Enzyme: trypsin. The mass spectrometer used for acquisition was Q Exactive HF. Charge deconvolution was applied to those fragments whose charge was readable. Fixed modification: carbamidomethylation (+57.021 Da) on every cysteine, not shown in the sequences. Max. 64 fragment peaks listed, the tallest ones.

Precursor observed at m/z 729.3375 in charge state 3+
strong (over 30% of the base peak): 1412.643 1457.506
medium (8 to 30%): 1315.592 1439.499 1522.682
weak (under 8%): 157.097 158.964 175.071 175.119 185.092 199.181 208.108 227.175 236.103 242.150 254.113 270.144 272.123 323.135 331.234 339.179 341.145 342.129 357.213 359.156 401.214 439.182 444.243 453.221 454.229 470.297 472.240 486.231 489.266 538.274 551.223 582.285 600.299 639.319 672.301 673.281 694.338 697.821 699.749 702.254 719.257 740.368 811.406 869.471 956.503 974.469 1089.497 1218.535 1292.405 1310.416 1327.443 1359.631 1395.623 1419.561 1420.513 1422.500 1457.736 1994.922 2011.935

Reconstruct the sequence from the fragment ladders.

The 3+ precursor ion, m/z 729.3375, has neutral mass 2184.991 Da.

y series, reading in from the C-terminus, initial value water plus a proton (19.018):
y1 175.119: +156.101 = R
y3 401.214: +226.095 = maybe E + P; order not shown
y4 538.274: +137.060 = H
y5 639.319: +101.045 = T
y6 740.368: +101.049 = T
y7 811.406: +71.038 = A
y8 974.469: +163.063 = Y
y9 1089.497: +115.028 = D
y10 1218.535: +129.038 = E
y11 1315.592: +97.057 = P
y12 1412.643: +97.051 = P
y ion 2011.935: +599.292 = a stretch that the mass alone does not identify
Delta (MH+ - last y): 174.06 = possibly S + S

b series, read from the N-terminus, beginning at a proton (1.007):
b2 175.071: +174.064 = possibly S + S
b3 272.123: +97.052 = P
b4 359.156: +87.033 = S

Across the two ladders, b 359.156 to the complement of y 1412.643: 415.21 = a stretch that the mass alone does not identify

Partial sequence: {174.064}PS{415.21}PPEDYATTH{226.095}R.

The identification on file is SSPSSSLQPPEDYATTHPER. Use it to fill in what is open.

- SS: calculated 174.064, observed 174.064
- SSLQ: calculated 415.207, observed 415.21
- PE: calculated 226.095, observed 226.095
The peptide's calculated mass is 2184.992 Da.

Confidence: 99%
Assigned peaks: y1 at 175.119, y3 at 401.214, y4 at 538.274, y5 at 639.319, y6 at 740.368, y7 at 811.406, y8 at 974.469, y9 at 1089.497, y10 at 1218.535, y11 at 1315.592, y12 at 1412.643, y18 at 2011.935, b2 at 175.071, b3 at 272.123, b4 at 359.156, y12-NH3 at 1395.623, y12-H2O²⁺ at 697.821, y13-H2O at 1522.682, y18-NH3 at 1994.922, b3-H2O at 254.113, b4-H2O at 341.145, int(SP-CO) at 157.097, int(SP) at 185.092, int(LQ) at 242.150, int(PED) at 342.129, int(PPED) at 439.182, int(PSSSL) at 472.240, int(PSSSLQ) at 600.299, int(PPEDYA) at 673.281